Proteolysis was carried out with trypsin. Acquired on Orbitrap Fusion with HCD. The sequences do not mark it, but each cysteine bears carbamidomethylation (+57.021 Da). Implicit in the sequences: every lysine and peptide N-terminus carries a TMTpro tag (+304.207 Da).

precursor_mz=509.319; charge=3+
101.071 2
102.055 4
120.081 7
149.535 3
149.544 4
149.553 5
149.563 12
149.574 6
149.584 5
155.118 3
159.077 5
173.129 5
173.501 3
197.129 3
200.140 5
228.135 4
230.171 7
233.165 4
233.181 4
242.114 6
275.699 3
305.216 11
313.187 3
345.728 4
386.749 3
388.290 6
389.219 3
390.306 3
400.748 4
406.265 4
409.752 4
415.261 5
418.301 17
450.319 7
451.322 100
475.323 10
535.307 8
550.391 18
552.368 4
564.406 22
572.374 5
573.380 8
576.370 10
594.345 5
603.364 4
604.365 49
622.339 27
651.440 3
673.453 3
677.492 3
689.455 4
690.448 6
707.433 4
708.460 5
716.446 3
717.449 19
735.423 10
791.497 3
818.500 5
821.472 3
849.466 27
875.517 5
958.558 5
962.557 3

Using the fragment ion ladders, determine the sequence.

For the precursor at m/z 509.319 in charge state 3+, the neutral mass is 1524.935 Da.

y-ion series, C-terminus onward, starting at 19.018 (water plus a proton):
y1 451.322: +432.304 = K(+304.21)
y2 550.391: +99.069 = V
y3 651.440: +101.049 = T
y4 708.460: +57.020 = G
Remaining mass between the last y ion and MH+: 817.48 = a gap, not read here

b-ion ladder, read starting at the N-terminus, from a single proton (1.007):
b1 418.301: +417.294 = L/I with the terminal +304.21
b2 475.323: +57.022 = G
b3 604.365: +129.042 = E
b4 717.449: +113.084 = L/I
b5 818.500: +101.051 = T
b6 875.517: +57.017 = G
Beyond the last b ion, up to the whole peptide (MH+, less water): 632.41 = a gap, not read here

So the match is LGELTGTVK, and its mass works out to 1524.937 Da. Note that the steps do not separate L from I.

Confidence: 99%
Ion assignments:
| m/z | ion |
|---|---|
| 451.322 | y1+ |
| 550.391 | y2+ |
| 275.699 | y2++ |
| 651.440 | y3+ |
| 708.460 | y4+ |
| 418.301 | b1+ |
| 475.323 | b2+ |
| 604.365 | b3+ |
| 717.449 | b4+ |
| 818.500 | b5+ |
| 875.517 | b6+ |
| 690.448 | y4-H2O+ |
| 345.728 | y4-H2O++ |
| 791.497 | y5-H2O+ |
| 958.558 | b7-H2O+ |
| 390.306 | a1+ |
| 576.370 | a3+ |
| 689.455 | a4+ |
| 159.077 | int TG |
| 102.055 | imm E |
| 305.216 | whole tag |